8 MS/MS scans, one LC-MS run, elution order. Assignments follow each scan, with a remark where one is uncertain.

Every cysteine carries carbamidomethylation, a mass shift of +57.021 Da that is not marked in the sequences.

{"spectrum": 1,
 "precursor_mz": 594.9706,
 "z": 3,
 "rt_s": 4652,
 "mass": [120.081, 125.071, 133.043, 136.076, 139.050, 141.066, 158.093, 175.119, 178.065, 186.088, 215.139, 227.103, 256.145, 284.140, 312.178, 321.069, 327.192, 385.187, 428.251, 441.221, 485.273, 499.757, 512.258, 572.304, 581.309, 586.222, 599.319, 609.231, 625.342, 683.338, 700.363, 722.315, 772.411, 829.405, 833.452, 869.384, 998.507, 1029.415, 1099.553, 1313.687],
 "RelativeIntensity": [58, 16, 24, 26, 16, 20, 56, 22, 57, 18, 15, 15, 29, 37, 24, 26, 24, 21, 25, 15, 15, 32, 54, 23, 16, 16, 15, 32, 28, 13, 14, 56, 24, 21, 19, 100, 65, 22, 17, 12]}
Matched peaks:
y(8): 998.507
immonium F: 120.081
a(2): 158.093
y(4): 512.258
y(8)++: 499.757
y(5): 625.342
y(6): 772.411
y(2): 312.178
y(1): 175.119
int(PWT): 385.187
b(2): 186.088
y(9): 1099.553
y(3): 441.221
int(PWTLT): 599.319
y(11): 1313.687
Suggested sequence: NAPWTLTPEFLAEHR via the M+1 peak - 0.90
Formula: C82H120N22O23
Cleavages seen: 10 of 14
Source protein: Choline-phosphate cytidylyltransferase A (PCYT1A, P49585)

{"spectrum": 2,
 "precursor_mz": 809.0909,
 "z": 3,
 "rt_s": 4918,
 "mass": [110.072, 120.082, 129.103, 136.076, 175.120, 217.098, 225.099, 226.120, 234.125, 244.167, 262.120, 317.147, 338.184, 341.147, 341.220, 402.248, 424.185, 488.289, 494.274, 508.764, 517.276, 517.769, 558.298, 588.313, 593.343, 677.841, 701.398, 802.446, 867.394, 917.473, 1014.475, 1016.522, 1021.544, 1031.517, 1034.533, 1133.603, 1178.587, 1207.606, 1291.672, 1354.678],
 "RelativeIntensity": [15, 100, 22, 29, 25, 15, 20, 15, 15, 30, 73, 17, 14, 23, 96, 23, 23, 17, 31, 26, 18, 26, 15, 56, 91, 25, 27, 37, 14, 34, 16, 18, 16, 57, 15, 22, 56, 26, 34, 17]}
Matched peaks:
immonium F: 120.082
b(6): 593.343
int(FN): 262.120
y(9): 1031.517
y(5): 588.313
y(10): 1178.587
y(7): 802.446
y(8): 917.473
y(11): 1291.672
b(5): 494.274
y(6): 701.398
b(10)-H2O++: 508.764
b(10)++: 517.769
y(1): 175.120
y(3): 402.248
int(PQD): 341.147
b(11): 1133.603
b(2): 225.099
b(10)-H2O: 1016.522
y(4): 517.276
b(11)-H2O++: 558.298
immonium H: 110.072
int(PQ): 226.120
b(10): 1034.533
int(FN-CO): 234.125
b(3): 338.184
Suggested sequence: SHIGVVPQDTVLFNDTIADNIR via the M+1 peak - 0.90
Formula: C106H170N30O35
Cleavages seen: 15 of 21
Source protein: ATP-binding cassette sub-family B member 6 (ABCB6, Q9NP58)

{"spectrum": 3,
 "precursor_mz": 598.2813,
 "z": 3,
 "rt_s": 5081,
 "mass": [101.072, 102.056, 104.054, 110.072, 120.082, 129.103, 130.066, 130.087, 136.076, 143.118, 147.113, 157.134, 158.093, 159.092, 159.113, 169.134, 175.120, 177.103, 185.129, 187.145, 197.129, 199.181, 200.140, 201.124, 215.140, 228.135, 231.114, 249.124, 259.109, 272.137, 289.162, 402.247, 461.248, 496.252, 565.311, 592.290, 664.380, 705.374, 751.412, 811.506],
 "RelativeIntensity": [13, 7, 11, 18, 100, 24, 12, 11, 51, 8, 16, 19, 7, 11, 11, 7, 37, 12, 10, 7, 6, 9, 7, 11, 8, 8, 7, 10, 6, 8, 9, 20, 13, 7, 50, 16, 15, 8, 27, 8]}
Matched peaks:
immonium F: 120.082
immonium Y: 136.076
y(4): 565.311
y(1): 175.120
y(6): 751.412
y(3): 402.247
y(5): 664.380
immonium Q: 101.072
a(2): 249.124
y(2): 289.162
y(2)-NH3: 272.137
int(IN): 228.135
a(1): 102.056
int(IN-CO): 200.140
y(1)-NH3: 158.093
b(2)-H2O: 259.109
Suggested sequence: EFGFQNN(+0.98)GFSVYINR - 0.70 / EFGFQN(+0.98)NGFSVYINR - 0.15 / EFGFQ(+0.98)NNGFSVYINR - 0.10
Positional isomers that this scan does not fully resolve.
Source protein: Nuclear protein localization protein 4 homolog (NPLOC4, Q8TAT6)

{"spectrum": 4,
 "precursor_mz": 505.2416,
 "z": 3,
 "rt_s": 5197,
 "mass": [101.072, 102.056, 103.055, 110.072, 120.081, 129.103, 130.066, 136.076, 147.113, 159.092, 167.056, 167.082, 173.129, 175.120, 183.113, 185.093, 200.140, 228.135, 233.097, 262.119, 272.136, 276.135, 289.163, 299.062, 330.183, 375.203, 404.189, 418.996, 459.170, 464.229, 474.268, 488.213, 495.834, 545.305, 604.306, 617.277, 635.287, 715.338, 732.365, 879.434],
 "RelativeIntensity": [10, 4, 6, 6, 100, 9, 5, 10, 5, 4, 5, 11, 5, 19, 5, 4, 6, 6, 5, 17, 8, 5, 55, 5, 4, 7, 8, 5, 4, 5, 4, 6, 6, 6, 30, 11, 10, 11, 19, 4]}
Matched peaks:
immonium F: 120.081
y(2): 289.163
y(5): 604.306
y(1): 175.120
y(6): 732.365
int(FN): 262.119
y(6)-NH3: 715.338
b(5)-H2O: 617.277
immonium Q: 101.072
b(5): 635.287
y(3): 404.189
y(2)-NH3: 272.136
int(FNL): 375.203
int(NL-CO): 200.140
int(NL): 228.135
y(4)-NH3: 488.213
a(2): 233.097
int(FQ): 276.135
y(7): 879.434
a(1): 102.056
Suggested sequence: EMFNLFQVTDNR - 0.99
Formula: C66H100N18O21S
Cleavages seen: 6 of 11
Source protein: Death-inducer obliterator 1 (DIDO1, Q9BTC0)

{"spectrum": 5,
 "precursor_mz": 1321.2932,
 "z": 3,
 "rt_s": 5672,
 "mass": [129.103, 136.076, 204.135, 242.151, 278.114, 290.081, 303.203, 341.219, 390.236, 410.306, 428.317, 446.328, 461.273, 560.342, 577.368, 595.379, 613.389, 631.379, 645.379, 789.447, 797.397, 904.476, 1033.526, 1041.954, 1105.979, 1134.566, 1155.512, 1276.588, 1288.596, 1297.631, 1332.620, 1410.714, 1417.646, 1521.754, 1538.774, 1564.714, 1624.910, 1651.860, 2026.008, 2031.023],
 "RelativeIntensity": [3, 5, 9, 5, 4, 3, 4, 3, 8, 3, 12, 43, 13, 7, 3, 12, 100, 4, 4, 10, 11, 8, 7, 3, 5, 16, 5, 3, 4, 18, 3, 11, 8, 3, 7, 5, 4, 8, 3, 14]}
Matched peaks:
y(13): 1297.631
y(12): 1134.566
y(5): 461.273
b(6): 797.397
y(14): 1410.714
y(9): 789.447
y(2): 204.135
b(12): 1417.646
y(16): 1651.860
y(10): 904.476
y(4): 390.236
y(6): 560.342
y(15): 1538.774
y(11): 1033.526
immonium Y: 136.076
int(LQ): 242.151
b(20)++: 1155.512
b(13): 1564.714
b(19)++: 1105.979
y(7): 631.379
b(2): 278.114
b(11): 1288.596
y(3): 303.203
b(18)++: 1041.954
int(CE): 290.081
y(15)-NH3: 1521.754
int(QVL): 341.219
b(23)++: 1332.620
y(1)-H2O: 129.103
Suggested sequence: YNYSLRPSGSYEFGTCEAQVLQLYTEDGTAVASVGK via the M+1 peak - 0.90
Formula: C174H262N44O60S
Cleavages seen: 21 of 35
Source protein: Alanine--tRNA ligase, mitochondrial (AARS2, Q5JTZ9)

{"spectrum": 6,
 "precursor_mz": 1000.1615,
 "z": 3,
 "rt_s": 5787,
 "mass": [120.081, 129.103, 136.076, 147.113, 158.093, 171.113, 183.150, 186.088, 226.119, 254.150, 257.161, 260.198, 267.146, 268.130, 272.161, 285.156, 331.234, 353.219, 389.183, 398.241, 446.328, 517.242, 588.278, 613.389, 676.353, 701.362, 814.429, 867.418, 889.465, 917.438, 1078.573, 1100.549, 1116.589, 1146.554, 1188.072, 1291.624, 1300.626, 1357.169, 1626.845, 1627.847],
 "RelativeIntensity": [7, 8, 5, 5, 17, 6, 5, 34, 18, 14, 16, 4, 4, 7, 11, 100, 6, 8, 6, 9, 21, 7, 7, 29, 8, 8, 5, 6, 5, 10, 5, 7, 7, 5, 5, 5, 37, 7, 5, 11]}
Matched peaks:
b(3): 285.156
y(22)++: 1300.626
b(2): 186.088
int(PQ): 226.119
a(2): 158.093
a(3): 257.161
b(4): 398.241
y(6): 676.353
y(12)-H2O++: 701.362
y(1)-H2O: 129.103
int(PQYQ): 517.242
b(3)-NH3: 268.130
immonium F: 120.081
int(PQYQA): 588.278
y(23)++: 1357.169
y(3): 331.234
int(PQY): 389.183
int(AV): 171.113
y(1): 147.113
immonium Y: 136.076
y(20)++: 1188.072
y(8): 889.465
y(11): 1291.624
y(2): 260.198
b(3)-H2O: 267.146
Suggested sequence: NAVIPQYQALFSMDKCELNVTEDALK via the M+1 peak - 0.90
Formula: C131H209N33O43S2
Cleavages seen: 10 of 25
Source protein: ATP-dependent clpX-like chaperone, mitochondrial (CLPX, O76031)

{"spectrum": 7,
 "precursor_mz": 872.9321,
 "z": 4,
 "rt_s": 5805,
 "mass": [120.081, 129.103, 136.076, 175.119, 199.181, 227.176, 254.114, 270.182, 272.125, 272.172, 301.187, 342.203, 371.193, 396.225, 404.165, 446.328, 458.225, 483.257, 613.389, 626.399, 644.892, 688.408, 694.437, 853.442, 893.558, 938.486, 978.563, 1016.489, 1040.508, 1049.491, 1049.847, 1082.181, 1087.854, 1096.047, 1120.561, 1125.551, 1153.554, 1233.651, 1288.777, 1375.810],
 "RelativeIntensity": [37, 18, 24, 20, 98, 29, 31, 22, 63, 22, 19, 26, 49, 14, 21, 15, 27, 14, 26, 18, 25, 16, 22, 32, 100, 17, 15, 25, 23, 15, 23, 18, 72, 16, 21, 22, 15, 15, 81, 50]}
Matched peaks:
a(2): 199.181
y(26)+++: 1087.854
b(2): 227.176
b(3): 342.203
y(24)+++: 1016.489
immonium Y: 136.076
int(VGI): 270.182
y(6): 694.437
y(27)+++: 1125.551
y(1): 175.119
y(15)++: 938.486
y(17)++: 1096.047
y(18)++: 1153.554
Suggested sequence: IIDVVQDHYVDWEQDMERYPYVGILHVR via the M+1 peak - 0.85 / something else - 0.15
Formula: C159H235N41O46S
Cleavages seen: 9 of 27
Source protein: LEM domain-containing protein 2 (LEMD2, Q8NC56)

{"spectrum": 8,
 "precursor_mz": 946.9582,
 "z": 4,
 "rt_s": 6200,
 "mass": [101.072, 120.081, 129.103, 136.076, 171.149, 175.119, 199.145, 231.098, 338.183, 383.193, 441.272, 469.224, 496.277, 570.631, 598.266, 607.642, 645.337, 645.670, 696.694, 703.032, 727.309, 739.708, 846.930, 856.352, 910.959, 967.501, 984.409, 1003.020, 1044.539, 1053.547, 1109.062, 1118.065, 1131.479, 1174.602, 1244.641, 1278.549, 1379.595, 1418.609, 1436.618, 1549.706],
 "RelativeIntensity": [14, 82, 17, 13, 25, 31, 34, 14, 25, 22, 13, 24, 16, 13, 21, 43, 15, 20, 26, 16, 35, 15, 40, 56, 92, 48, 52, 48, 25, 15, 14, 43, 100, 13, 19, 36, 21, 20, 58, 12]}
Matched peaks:
y(8): 1131.479
b(16)++: 910.959
immonium F: 120.081
y(11): 1436.618
y(6): 856.352
y(7): 984.409
b(17)++: 967.501
b(18)++: 1003.020
b(20)++: 1118.065
b(16)+++: 607.642
b(15)++: 846.930
y(9): 1278.549
y(5): 727.309
b(2): 199.145
y(1): 175.119
y(2): 338.183
a(2): 171.149
b(19)-H2O++: 1044.539
y(3): 469.224
y(4): 598.266
y(10): 1379.595
b(17)+++ 13C: 645.670
y(11)-H2O: 1418.609
b(23)-H2O++: 1244.641
b(19)++: 1053.547
b(17)+++: 645.337
b(20)-H2O++: 1109.062
int(TE): 231.098
immonium Q: 101.072
b(21)++: 1174.602
immonium Y: 136.076
b(4): 441.272
y(12): 1549.706
Suggested sequence: VVLEKPFGHDHFSAQQLATELGTFFQEEEMYR via the M+1 peak - 0.90
Formula: C172H251N43O52S
Cleavages seen: 19 of 31
Source protein: GDH/6PGL endoplasmic bifunctional protein (H6PD, O95479)

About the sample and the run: The sample is from Homo sapiens. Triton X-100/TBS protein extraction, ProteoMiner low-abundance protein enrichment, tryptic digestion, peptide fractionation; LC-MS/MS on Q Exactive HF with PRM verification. Sample conditions: material: bladder tissue; method: LC-MS/MS, Q Exactive HF. The protein sample was treated with trypsin for digestion. Acquired with HCD fragmentation.